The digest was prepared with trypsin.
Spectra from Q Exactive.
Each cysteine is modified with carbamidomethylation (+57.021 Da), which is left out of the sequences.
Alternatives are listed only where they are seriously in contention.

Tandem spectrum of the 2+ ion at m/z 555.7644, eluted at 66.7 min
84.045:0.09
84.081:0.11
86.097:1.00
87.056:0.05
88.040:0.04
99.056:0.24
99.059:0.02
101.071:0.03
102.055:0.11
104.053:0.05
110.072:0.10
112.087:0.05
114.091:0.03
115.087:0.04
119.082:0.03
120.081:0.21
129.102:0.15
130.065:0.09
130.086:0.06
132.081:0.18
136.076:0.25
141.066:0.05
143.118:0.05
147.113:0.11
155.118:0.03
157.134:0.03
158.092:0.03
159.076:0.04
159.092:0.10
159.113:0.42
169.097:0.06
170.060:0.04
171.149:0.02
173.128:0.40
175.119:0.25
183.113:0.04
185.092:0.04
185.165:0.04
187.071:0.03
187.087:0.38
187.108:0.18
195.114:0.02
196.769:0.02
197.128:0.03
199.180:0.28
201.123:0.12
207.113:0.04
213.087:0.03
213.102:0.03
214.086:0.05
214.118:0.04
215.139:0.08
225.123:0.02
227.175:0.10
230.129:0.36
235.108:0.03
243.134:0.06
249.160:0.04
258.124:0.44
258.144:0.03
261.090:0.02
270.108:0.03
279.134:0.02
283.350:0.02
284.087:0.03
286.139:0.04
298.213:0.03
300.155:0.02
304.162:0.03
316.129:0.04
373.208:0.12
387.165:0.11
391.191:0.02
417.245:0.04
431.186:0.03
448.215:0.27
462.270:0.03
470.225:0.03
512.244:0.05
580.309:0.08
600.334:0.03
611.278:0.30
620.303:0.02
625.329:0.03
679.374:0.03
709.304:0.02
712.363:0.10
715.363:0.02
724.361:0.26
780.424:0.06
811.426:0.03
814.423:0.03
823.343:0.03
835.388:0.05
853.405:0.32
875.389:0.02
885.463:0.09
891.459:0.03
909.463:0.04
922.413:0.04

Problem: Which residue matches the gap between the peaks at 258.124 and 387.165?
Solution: That is a gap of 129.041, so it matches glutamate (E) (residue mass 129.043).

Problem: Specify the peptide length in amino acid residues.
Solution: 9 residues in total.

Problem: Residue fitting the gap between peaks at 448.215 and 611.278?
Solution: Between the peaks lies a gap of 163.063, matching tyrosine (Y), for which the residue mass is 163.063.

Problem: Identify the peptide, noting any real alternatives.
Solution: AWELYGSER (almost certain, 99%)

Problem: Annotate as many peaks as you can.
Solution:
175.119	y(1)
304.162	y(2)
391.191	y(3)
448.215	y(4)
611.278	y(5)
724.361	y(6)
853.405	y(7)
258.124	b(2)
387.165	b(3)
158.092	y(1)-NH3
431.186	y(4)-NH3
835.388	y(7)-H2O
230.129	a(2)
84.045	imm E-H2O
86.097	imm L/I
102.055	imm E
112.087	imm R-NH3
136.076	imm Y
159.092	imm W
Likely co-fragmented peptide: IIAVDINPEK (2+), giving y(1) 147.113, b(2) 227.175, b(3) 298.213, y(3) 373.208, y(5) 600.334, y(6) 715.363, y(8) 885.463